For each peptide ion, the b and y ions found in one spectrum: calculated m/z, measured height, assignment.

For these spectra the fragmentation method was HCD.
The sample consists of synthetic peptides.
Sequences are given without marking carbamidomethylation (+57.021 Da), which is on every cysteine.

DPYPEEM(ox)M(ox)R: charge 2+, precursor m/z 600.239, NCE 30
175.119 : 2% "y1"
213.087 : 43% "b2"
376.150 : 21% "b3"
412.667 : 52% "y6++"
469.190 : 2% "y3"
473.203 : 2% "b4"
494.199 : 19% "y7++"
542.726 : 3% "y8++"
598.232 : 6% "y4"
727.275 : 10% "y5"
824.328 : 100% "y6"
987.391 : 11% "y7"

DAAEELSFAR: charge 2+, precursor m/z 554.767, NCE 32
175.119 : 25% "y1"
187.071 : 92% "b2"
246.156 : 11% "y2"
258.108 : 36% "b3"
297.174 : 1% "y5++"
387.151 : 13% "b4"
393.224 : 19% "y3"
480.257 : 66% "y4"
497.254 : 3% "y9++"
516.194 : 7% "b5"
593.341 : 74% "y5"
722.383 : 100% "y6"
851.426 : 81% "y7"
922.463 : 55% "y8"
993.500 : 3% "y9"

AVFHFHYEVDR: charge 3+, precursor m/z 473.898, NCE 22
171.113 : 11% "b2"
175.119 : 3% "y1"
341.164 : 5% "y5++"
370.187 : 5% "b6++"
389.214 : 5% "y3"
409.693 : 2% "y6++"
451.719 : 3% "b7++"
455.240 : 2% "b4"
483.227 : 10% "y7++"
516.240 : 3% "b8++"
518.257 : 7% "y4"
551.757 : 20% "y8++"
623.288 : 3% "b10++"
625.291 : 100% "y9++"
674.825 : 5% "y10++"
681.320 : 8% "y5"
739.367 : 5% "b6"
818.379 : 4% "y6"
965.448 : 6% "y7"

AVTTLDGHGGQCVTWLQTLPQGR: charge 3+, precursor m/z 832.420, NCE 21
171.113 : 3% "b2"
175.119 : 3% "y1"
232.140 : 5% "y2"
400.225 : 5% "y7++"
456.767 : 5% "y8++"
457.252 : 100% "y4"
549.806 : 6% "y9++"
570.336 : 24% "y5"
599.269 : 10% "b12++"
600.330 : 5% "y10++"
601.319 : 2% "b6"
648.804 : 5% "b13++"
671.383 : 40% "y6"
699.328 : 21% "b14++"
792.367 : 13% "b15++"
799.442 : 54% "y7"
848.909 : 21% "b16++"
912.526 : 25% "y8"
912.939 : 11% "b17++"
947.971 : 3% "y17++"
963.462 : 22% "b18++"
1005.484 : 3% "y18++"
1020.004 : 6% "b19++"
1037.501 : 3% "b11"
1062.026 : 2% "y19++"
1098.605 : 10% "y9"
1112.550 : 3% "y20++"
1163.074 : 5% "y21++"
1197.532 : 3% "b12"
1199.653 : 11% "y10"
1296.600 : 11% "b13"
1397.648 : 11% "b14"
1583.727 : 6% "b15"
1696.811 : 3% "b16"

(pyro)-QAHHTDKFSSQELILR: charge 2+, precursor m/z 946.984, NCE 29
175.119 : 30% "y1"
288.203 : 17% "y2"
320.135 : 55% "b3"
401.287 : 7% "y3"
457.194 : 70% "b4"
514.371 : 20% "y4"
558.242 : 39% "b5"
643.414 : 8% "y5"
673.269 : 64% "b6"
690.302 : 9% "b12++"
746.844 : 10% "b13++"
771.472 : 6% "y6"
787.420 : 100% "y13++"
801.364 : 34% "b7"
803.386 : 6% "b14++"
855.950 : 46% "y14++"
858.504 : 19% "y7"
859.928 : 3% "b15++"
945.536 : 60% "y8"
948.432 : 14% "b8"
1035.464 : 7% "b9"
1092.605 : 67% "y9"
1220.700 : 69% "y10"
1250.555 : 3% "b11"
1335.727 : 54% "y11"
1379.597 : 7% "b12"
1436.774 : 80% "y12"
1492.682 : 6% "b13"
1573.833 : 17% "y13"
1605.766 : 7% "b14"
1718.850 : 7% "b15"

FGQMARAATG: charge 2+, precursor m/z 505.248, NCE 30
177.087 : 40% "y2"
205.097 : 74% "b2"
333.156 : 45% "b3"
381.689 : 8% "b7++"
403.203 : 20% "y8++"
417.208 : 7% "b8++"
467.732 : 6% "b9++"
475.262 : 17% "y5"
546.299 : 65% "y6"
677.340 : 100% "y7"
691.334 : 6% "b6"
762.372 : 11% "b7"
805.398 : 65% "y8"
833.409 : 41% "b8"
862.420 : 95% "y9"

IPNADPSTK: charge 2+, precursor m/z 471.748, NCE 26
147.113 : 1% "y1"
211.144 : 4% "b2"
248.160 : 1% "y2"
415.206 : 100% "y8++"
432.245 : 32% "y4"
511.251 : 13% "b5"
547.272 : 2% "y5"
618.309 : 5% "y6"
732.352 : 15% "y7"
829.405 : 13% "y8"

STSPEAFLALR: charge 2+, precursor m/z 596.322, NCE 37
175.119 : 26% "y1"
189.087 : 10% "b2"
288.203 : 7% "y2"
359.240 : 21% "y3"
458.766 : 30% "y8++"
472.324 : 29% "y4"
619.393 : 49% "y5"
690.430 : 100% "y6"
819.472 : 63% "y7"
916.525 : 73% "y8"
1003.557 : 27% "y9"

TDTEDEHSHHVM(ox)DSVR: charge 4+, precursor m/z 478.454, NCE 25
217.082 : 15% "b2"
361.219 : 1% "y3"
361.679 : 2% "y6++"
407.524 : 1% "y10+++"
430.208 : 3% "y7++"
450.539 : 8% "y11+++"
488.881 : 5% "y12+++"
498.738 : 1% "y8++"
531.895 : 8% "y13+++"
542.254 : 4% "y9++"
565.578 : 100% "y14+++"
603.920 : 45% "y15+++"
610.783 : 2% "y10++"
623.282 : 2% "y5"
732.818 : 4% "y12++"
797.339 : 1% "y13++"